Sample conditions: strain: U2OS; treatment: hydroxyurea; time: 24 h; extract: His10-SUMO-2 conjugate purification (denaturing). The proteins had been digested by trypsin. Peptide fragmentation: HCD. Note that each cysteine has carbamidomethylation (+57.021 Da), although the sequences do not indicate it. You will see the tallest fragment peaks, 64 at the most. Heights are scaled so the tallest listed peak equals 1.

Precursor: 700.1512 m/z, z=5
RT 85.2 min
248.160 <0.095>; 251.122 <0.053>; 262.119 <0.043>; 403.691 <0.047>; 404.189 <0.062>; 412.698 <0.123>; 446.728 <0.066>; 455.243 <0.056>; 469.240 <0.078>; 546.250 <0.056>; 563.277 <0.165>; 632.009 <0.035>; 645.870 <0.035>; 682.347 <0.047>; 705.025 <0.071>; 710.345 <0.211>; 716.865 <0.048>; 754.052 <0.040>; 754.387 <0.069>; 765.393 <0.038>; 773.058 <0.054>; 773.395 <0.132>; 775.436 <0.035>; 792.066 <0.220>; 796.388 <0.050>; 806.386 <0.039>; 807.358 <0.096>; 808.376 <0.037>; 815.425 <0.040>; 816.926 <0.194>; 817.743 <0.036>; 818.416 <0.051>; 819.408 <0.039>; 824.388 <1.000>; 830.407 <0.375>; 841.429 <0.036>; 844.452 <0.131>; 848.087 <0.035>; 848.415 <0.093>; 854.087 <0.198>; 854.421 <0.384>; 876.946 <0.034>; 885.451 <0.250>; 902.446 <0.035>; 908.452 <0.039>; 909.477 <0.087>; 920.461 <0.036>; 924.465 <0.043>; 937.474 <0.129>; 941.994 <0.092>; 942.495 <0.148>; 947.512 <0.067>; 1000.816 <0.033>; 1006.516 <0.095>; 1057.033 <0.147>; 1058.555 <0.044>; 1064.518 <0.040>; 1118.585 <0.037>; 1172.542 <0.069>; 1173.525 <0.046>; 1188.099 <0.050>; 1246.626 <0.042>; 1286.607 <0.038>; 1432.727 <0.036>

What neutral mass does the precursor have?
Neutral mass: 3495.720 Da; formula: (m/z − 1.00728) × 5.

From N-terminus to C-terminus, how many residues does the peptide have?
A total of 30 residues.

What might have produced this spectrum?
QRFMFNIADGGFTELHSLWQNEERAATVTK
Estimated confidence: 99%

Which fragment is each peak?
y2 = 248.160, FN internal = 262.119, b6-H2O++ = 403.691, b6-NH3++ = 404.189, b6++ = 412.698, b7++ = 469.240, b4-NH3 = 546.250, b4 = 563.277, a5 = 682.347, y18+++ = 705.025, b5 = 710.345, y12++ = 716.865, y19+++ = 754.052, y19+++ isotope = 754.387, y20+++ = 773.058, y20+++ isotope = 773.395, y21+++ = 792.066, a6 = 796.388, b6-NH3 = 807.358, y14++ = 816.926, b6 = 824.388, y22+++ = 830.407, y23+++ = 854.087, y23+++ isotope = 854.421, y15-NH3++ = 876.946, y15++ = 885.451, a7 = 909.477, b7 = 937.474, y16++ = 941.994, y16++ isotope = 942.495, y17++ = 1006.516, y18++ = 1057.033, y10 = 1118.585, y12 = 1432.727